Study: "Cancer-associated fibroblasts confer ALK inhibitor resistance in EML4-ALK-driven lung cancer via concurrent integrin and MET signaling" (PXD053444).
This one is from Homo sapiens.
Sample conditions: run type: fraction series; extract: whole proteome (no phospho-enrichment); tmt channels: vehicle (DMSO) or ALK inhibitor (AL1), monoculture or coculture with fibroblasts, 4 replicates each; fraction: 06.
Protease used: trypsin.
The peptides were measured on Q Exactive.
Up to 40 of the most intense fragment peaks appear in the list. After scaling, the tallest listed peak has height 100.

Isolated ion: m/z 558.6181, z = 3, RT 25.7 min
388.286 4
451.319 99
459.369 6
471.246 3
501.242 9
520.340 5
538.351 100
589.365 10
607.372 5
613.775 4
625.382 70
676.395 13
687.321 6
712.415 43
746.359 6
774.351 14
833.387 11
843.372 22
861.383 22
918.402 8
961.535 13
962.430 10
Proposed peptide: TDQRWSSTSSSK[TMTpro]
ID confidence: 99%
Mods: a TMTpro tag on K12 | Intensity explained: 88% | Bonds covered: 8 of 11 | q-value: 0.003 | From protein: Double-strand break repair protein MRE11 (MRE11, P49959) | Taxon: Homo sapiens | Neutral mass: 1672.832 Da | Stretches of unproven order: T1-R4
Annotated peaks:
388.286 4 unassigned
451.319 99 y1
459.369 6 unassigned
471.246 3 internal QRW
501.242 9 b4
520.340 5 y2-H2O
538.351 100 y2
589.365 10 unassigned
607.372 5 y3-H2O
613.775 4 unassigned
625.382 70 y3
676.395 13 unassigned
687.321 6 b5
712.415 43 y4
746.359 6 a6
774.351 14 b6
833.387 11 a7
843.372 22 b7-H2O
861.383 22 b7
918.402 8 unassigned
961.535 13 unassigned
962.430 10 b8